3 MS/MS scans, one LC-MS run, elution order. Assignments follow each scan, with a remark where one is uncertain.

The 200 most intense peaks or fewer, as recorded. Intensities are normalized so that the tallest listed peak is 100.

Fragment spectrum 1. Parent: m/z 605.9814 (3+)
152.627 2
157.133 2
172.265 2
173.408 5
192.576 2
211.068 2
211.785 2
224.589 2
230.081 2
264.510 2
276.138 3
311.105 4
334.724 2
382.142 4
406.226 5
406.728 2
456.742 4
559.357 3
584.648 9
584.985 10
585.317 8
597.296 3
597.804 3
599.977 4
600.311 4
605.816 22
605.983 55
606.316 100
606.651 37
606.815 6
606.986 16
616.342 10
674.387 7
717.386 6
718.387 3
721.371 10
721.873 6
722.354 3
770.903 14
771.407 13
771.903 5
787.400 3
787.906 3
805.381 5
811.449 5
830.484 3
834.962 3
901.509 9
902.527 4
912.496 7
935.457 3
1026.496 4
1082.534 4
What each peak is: 559.357 y5 | 674.387 y6 | 811.449 y7 | 406.226 y7 2+ | 912.496 y8 | 456.742 y8 2+ | 721.371 y13 2+ | 770.903 y14 2+ | 834.962 y15 2+ | 276.138 b2 | 805.381 b7 | 584.648 p-CH4SO 3+ | 599.977 p-H2O 3+ | 605.983 p 3+ | 406.728 y7 2+ iso1 | 584.985 p-CH4SO 3+ iso1 | 585.317 p-CH4SO 3+ iso2 | 600.311 p-H2O 3+ iso1 | 606.316 p 3+ iso1 | 606.651 p 3+ iso2 | 606.986 p 3+ iso3 | 721.873 y13 2+ iso1 | 771.407 y14 2+ iso1 | 771.903 y14 2+ iso2
Peptide: M(ox)KVDESVVTHDAVLTR (confidence 99%)

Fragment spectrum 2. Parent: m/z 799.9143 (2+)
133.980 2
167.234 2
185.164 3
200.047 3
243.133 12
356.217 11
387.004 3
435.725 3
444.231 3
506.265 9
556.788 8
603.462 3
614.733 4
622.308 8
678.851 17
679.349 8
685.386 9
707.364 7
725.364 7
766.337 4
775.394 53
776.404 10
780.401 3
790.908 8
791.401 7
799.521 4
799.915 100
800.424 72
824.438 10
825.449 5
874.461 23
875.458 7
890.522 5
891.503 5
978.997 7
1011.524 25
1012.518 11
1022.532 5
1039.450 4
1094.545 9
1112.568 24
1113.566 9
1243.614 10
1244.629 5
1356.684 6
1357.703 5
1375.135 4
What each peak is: 775.394 y7 | 874.461 y8 | 1011.524 y9 | 506.265 y9 2+ | 1112.568 y10 | 556.788 y10 2+ | 1243.614 y11 | 622.308 y11 2+ | 1356.684 y12 | 678.851 y12 2+ | 243.133 b2 | 356.217 b3 | 725.364 b6 | 824.438 b7 | 790.908 p-H2O 2+ | 799.915 p 2+ | 679.349 y12 2+ iso1 | 776.404 y7 iso1 | 875.458 y8 iso1 | 1012.518 y9 iso1 | 1113.566 y10 iso1
Peptide: IELMTHVGLTEAER (confidence 90%)

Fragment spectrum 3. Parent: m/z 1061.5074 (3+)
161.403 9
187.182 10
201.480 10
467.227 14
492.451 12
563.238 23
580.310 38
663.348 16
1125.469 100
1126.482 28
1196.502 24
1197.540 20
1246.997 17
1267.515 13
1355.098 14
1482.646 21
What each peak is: 1125.469 y10 | 563.238 y10 2+ | 1196.502 y11 | 1482.646 y14 | 467.227 b5 | 580.310 b6 | 663.348 b7-H2O | 1126.482 y10 iso1
Peptide: (pyro)-QAGINITLSSASFNTVITNAAPC(cam)TSSQASC(cam)K (confidence 60%)

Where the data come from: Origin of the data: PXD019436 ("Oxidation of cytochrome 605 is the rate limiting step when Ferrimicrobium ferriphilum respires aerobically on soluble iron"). Sample: Ferrimicrobium acidiphilum DSM 19497. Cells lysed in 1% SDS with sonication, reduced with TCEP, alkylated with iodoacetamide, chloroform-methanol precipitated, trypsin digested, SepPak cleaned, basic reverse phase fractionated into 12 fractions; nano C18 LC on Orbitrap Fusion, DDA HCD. Recorded for this sample: strain: DSM 19497; material: cells. The protein sample was treated with trypsin for digestion. Peptides were fragmented with HCD and the spectra were recorded on Orbitrap Fusion.